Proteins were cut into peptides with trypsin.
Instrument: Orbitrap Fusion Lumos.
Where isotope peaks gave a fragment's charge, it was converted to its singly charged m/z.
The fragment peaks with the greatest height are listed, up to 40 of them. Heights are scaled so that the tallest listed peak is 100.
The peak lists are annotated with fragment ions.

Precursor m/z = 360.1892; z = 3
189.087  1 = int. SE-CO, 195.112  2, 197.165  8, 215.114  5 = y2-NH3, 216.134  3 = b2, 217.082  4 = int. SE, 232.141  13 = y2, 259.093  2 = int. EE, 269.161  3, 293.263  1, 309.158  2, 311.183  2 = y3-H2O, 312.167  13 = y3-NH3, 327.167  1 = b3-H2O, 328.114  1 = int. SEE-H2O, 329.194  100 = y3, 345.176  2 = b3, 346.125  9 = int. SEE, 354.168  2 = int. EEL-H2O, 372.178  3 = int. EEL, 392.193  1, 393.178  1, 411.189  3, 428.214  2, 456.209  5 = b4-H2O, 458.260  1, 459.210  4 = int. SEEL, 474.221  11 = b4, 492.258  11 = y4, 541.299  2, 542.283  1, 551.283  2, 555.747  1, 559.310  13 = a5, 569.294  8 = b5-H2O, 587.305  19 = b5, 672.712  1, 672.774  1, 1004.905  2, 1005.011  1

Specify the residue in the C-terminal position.
R, that is, arginine.

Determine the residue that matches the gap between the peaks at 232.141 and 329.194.
Here the gap is 97.053, a match for proline (P) with its residue mass of 97.053.

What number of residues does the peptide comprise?
9 residues.

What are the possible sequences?
* KSEELYPGR: 99%

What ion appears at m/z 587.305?
The peak at m/z 587.305 is assigned to b5, which represents the first 5 residues (KSEEL), charge 1+.

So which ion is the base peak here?
It is y3 at m/z 329.194: the last 3 residues (PGR), charge 1+.

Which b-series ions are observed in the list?
b2, b3, b4 and b5.